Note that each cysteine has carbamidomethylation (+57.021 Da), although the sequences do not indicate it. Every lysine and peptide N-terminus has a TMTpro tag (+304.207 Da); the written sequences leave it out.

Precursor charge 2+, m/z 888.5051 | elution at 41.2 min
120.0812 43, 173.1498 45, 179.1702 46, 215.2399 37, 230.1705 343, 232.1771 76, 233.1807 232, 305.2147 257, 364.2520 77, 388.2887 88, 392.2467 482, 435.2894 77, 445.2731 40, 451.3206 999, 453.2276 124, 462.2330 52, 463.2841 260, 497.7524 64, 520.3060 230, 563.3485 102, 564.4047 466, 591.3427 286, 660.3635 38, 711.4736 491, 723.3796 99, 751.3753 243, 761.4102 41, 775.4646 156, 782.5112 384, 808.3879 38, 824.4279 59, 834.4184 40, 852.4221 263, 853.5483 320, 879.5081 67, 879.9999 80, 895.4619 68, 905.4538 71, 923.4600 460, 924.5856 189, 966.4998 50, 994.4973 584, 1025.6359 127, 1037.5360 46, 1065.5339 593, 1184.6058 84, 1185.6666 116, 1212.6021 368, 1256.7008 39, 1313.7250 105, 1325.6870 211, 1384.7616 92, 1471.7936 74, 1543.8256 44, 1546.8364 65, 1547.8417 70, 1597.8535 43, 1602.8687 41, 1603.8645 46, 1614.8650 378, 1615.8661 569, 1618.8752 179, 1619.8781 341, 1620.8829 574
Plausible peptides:
1. SAGACTAAAFLK	99%
Theoretical neutral mass: 1774.9897 Da
Bonds covered: 11 of 11
Protein match: Cytosol aminopeptidase (LAP3, P28838)
Position in protein: 458-469
Protein's organism: Homo sapiens
Observed mass: 1774.996 Da
Stretches of unproven order: none
Peak annotations: [(451.32, "y1"), (564.40, "y2"), (711.47, "y3"), (782.51, "y4"), (853.55, "y5"), (924.59, "y6"), (1025.64, "y7"), (1185.67, "y8"), (1256.70, "y9"), (1313.73, "y10"), (1384.76, "y11"), (392.25, "b1"), (463.28, "b2"), (520.31, "b3"), (591.34, "b4"), (751.38, "b5"), (852.42, "b6"), (923.46, "b7"), (994.50, "b8"), (1065.53, "b9"), (1212.60, "b10"), (1325.69, "b11"), (445.27, "b2-H2O"), (834.42, "b6-H2O"), (905.45, "b7-H2O"), (364.25, "a1"), (435.29, "a2"), (563.35, "a4"), (723.38, "a5"), (824.43, "a6"), (895.46, "a7"), (966.50, "a8"), (1037.54, "a9"), (1184.61, "a10"), (120.08, "imm. F"), (305.21, "whole tag")]

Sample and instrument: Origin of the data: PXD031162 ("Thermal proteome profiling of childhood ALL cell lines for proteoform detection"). Material from Homo sapiens was analysed. Digestion protease: trypsin. Run on Q Exactive HF, fragmented with HCD.